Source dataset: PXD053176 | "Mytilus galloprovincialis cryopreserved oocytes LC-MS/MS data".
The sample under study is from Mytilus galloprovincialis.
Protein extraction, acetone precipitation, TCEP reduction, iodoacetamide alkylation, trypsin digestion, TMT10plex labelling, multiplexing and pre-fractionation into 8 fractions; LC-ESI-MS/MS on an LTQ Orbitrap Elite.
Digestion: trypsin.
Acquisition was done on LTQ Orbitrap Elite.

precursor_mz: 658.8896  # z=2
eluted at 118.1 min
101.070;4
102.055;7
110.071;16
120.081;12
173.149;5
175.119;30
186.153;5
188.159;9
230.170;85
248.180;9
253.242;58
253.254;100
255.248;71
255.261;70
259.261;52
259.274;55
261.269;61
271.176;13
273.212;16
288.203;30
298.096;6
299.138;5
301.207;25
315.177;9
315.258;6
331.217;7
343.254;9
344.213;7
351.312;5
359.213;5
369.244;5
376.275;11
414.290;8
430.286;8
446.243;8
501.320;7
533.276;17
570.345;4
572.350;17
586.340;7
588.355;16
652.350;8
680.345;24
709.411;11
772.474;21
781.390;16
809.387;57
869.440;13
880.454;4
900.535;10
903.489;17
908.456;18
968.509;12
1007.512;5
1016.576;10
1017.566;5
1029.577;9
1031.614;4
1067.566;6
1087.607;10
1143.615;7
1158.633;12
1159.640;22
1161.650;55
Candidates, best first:
1. (+229.16)-AISSALQELR | 0.99
Formula: C54[13C]4H102N15[15N]O18; Error: -1.2 ppm; Matched intensity: 25%; Backbone bonds with an ion: 8 of 9; Protein match: SWIM-type domain-containing protein (MGAL_10B091784, A0A8B6H9L2); Protein's organism: Mytilus galloprovincialis; Measured neutral mass: 1315.765 Da
Explained peaks: y1 = 175.119 | y2 = 288.203 | y8 = 903.489 | y9 = 1016.576 | b1 = 301.207 | b2 = 414.290 | b3 = 501.320 | b4 = 588.355 | b6 = 772.474 | b7 = 900.535 | b8 = 1029.577 | y2-NH3 = 271.176 | b4-H2O = 570.345 | a1 = 273.212 | Q immonium = 101.070 | E immonium = 102.055 | cleaved tag = 230.170